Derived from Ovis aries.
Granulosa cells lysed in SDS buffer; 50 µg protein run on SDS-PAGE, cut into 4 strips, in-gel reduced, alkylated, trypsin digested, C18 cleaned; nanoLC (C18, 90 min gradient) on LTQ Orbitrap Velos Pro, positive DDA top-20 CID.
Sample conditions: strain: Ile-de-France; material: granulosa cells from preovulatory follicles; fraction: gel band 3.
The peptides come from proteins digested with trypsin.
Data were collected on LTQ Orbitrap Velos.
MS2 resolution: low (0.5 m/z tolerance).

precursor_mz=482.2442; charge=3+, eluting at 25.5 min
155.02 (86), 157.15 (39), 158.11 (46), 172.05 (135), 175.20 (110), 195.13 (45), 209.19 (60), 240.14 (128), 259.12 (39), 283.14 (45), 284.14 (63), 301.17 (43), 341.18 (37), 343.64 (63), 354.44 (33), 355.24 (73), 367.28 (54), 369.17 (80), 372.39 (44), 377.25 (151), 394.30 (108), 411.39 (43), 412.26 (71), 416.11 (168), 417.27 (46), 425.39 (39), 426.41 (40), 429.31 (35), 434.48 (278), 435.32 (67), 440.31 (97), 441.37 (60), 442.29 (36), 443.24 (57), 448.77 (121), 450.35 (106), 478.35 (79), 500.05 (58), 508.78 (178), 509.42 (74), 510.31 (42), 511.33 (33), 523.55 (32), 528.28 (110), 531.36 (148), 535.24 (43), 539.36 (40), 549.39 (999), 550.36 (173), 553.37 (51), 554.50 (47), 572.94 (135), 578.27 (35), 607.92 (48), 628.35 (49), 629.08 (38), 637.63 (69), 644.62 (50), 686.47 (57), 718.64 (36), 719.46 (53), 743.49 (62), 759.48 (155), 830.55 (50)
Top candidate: GNEKVSSGHATTTR, probability 99%
Modified residues: none
Elemental formula: C57H97N21O23
Bonds covered: 11 of 13
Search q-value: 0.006
Cleavage: one end was not made by the enzyme
Residues the ladder does not order: G1-N2
Identified fragments:
155.02 86 b2-NH3
157.15 39 y1-H2O
158.11 46 ?
172.05 135 b2
175.20 110 y1
195.13 45 ?
209.19 60 ?
240.14 128 ?
259.12 39 ?
283.14 45 b3-H2O
284.14 63 b3-NH3
301.17 43 b3
341.18 37 ?
343.64 63 ?
354.44 33 ?
355.24 73 ?
367.28 54 ?
369.17 80 ?
372.39 44 ?
377.25 151 y3
394.30 108 ?
411.39 43 ?
412.26 71 b4-NH3
416.11 168 y8++
417.27 46 ?
425.39 39 ?
426.41 40 ?
429.31 35 b4
434.48 278 ?
435.32 67 ?
440.31 97 ?
441.37 60 ?
442.29 36 ?
443.24 57 ?
448.77 121 b9++
450.35 106 y9-H2O++
478.35 79 y4
500.05 58 ?
508.78 178 y10++
509.42 74 ?
510.31 42 ?
511.33 33 ?
523.55 32 ?
528.28 110 b5
531.36 148 y5-H2O
535.24 43 ?
539.36 40 ?
549.39 999 y5
550.36 173 y5 iso1
553.37 51 ?
554.50 47 ?
572.94 135 y11++
578.27 35 ?
607.92 48 ?
628.35 49 ?
629.08 38 ?
637.63 69 ?
644.62 50 ?
686.47 57 y6
718.64 36 ?
719.46 53 ?
743.49 62 y7
759.48 155 b8
830.55 50 y8